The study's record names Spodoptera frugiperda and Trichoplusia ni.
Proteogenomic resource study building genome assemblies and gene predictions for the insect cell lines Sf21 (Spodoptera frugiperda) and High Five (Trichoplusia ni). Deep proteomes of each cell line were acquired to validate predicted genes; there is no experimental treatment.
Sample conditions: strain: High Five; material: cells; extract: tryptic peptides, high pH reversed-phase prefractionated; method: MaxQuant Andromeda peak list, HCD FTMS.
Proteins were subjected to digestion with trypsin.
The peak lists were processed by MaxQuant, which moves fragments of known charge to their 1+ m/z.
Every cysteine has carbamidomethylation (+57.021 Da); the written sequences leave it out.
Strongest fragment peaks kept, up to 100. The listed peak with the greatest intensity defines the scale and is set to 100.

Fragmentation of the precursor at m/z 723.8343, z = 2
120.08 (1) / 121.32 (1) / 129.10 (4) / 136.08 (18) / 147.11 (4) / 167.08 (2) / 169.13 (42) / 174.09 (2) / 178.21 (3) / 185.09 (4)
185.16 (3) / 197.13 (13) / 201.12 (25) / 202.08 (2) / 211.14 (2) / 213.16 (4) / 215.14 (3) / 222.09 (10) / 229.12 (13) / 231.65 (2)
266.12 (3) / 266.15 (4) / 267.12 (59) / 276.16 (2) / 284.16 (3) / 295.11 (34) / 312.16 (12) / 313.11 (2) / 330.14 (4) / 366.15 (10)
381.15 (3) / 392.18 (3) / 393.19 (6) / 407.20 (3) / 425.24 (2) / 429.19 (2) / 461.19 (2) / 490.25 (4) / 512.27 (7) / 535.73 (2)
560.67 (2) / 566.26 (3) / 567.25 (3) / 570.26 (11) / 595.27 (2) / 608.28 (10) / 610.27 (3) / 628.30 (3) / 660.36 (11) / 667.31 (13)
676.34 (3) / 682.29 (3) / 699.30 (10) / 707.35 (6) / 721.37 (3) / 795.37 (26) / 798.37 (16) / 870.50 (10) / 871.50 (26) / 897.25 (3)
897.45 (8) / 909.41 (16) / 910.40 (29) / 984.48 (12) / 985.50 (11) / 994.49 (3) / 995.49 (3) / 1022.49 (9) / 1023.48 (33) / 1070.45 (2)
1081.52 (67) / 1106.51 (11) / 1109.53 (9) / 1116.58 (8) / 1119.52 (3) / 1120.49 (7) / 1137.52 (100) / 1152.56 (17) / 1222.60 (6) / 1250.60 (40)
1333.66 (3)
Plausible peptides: {"MYAPSVVEYMEK": "high, 99%"}
Modified residues: none | Chemical formula: C65H99N13O20S2 | Calculated monoisotopic mass: 1445.6571 Da | Error: -2.1 ppm | Share of listed intensity explained: 33% | Backbone bonds with an ion: 10 of 11 | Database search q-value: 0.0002 | Protein match: Centromere-associated protein E-like isoform X1 (LOC113507252, A0A7E5X0I2) | Organism: Trichoplusia ni | Precursor neutral mass: 1445.654 Da | Order not fixed by the main ion series: M1-Y2
Interpreted peaks:
129.10 y1-H2O
136.08 immonium Y
147.11 y1
266.15 PSV-H2O internal
267.12 a2
276.16 y2
284.16 PSV internal
295.11 b2
366.15 b3
392.18 VEY internal
407.20 y3
512.27 PSVVE internal
570.26 y4
682.29 y5-NH3
699.30 y5
798.37 y6
897.45 y7
984.48 y8
1081.52 y9
1152.56 y10